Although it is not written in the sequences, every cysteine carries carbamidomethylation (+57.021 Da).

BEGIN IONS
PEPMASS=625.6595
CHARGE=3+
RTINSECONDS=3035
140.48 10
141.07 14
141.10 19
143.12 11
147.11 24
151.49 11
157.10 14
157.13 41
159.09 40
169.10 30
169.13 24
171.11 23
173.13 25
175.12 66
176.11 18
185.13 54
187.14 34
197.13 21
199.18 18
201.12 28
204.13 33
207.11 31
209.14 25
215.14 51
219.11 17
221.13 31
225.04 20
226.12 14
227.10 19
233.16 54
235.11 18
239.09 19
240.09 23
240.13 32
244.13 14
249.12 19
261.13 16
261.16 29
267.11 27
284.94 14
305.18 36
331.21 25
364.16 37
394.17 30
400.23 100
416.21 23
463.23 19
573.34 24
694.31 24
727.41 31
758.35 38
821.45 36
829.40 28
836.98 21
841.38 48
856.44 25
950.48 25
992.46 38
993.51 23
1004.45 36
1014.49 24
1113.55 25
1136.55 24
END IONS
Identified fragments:
* 147.11 = y1 +K
* 204.13 = y2 +G
* 305.18 = y3 +T
* 1014.49 = y9
* 1113.55 = y10 +V
* 185.13 = b2 +LA
* 416.21 = y4-H2O
* 463.23 = y8-H2O(2+)
* 157.13 = a2
Best hit: LALTPEHVAQFAYETGK (0.90)
Molecular formula: C86H131N21O26
Taxon: Madurella mycetomatis
Order taken from the database: L1-A2, L3-H7, A9-E14

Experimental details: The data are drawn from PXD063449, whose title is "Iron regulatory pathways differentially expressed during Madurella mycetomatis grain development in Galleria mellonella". Organism(s): Madurella mycetomatis. Recorded for this sample: strain: MM55; material: mycelia; treatment: iron limitation; time: 7 days; medium: iron-deplete yeast nitrogen base with glucose and glutamine, pH 6.5; extract: SDS lysate, FASP tryptic digest. Digestion: trypsin. Measured on Q Exactive (HCD).